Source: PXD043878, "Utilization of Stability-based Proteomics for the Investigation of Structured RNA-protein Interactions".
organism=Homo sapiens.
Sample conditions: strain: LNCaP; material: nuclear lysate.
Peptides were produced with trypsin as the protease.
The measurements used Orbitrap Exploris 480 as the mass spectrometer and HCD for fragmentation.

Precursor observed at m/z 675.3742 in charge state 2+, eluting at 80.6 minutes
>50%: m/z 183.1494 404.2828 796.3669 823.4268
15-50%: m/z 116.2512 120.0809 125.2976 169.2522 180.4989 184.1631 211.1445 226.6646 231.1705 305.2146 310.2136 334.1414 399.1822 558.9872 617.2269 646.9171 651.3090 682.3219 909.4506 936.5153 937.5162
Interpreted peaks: y2 at 231.1705, intact tag at 305.2146, internal PIV at 310.2136, b1 at 404.2828, b3 at 682.3219, b4 at 796.3669, b5 at 909.4506
Plausible peptides:
- [TMTpro]-VC[Methylthio]ENIPIVL (very strong, 99%)
Mods: a TMTpro tag on the N-terminus and methylthio (MMTS) blocking on C2; Theoretical neutral mass: 1348.7419 Da; Precursor mass error: -6.0 ppm; Intensity explained: 40%; Cleavages seen: 5 of 8; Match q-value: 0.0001; From protein: GTP-binding nuclear protein Ran (RAN, P62826); Residues: 111-119; Observed mass: 1348.734 Da; Cleavage: one end was not made by the enzyme; Residues whose order the peaks leave open: C2-E3, P6-I7, V8-L9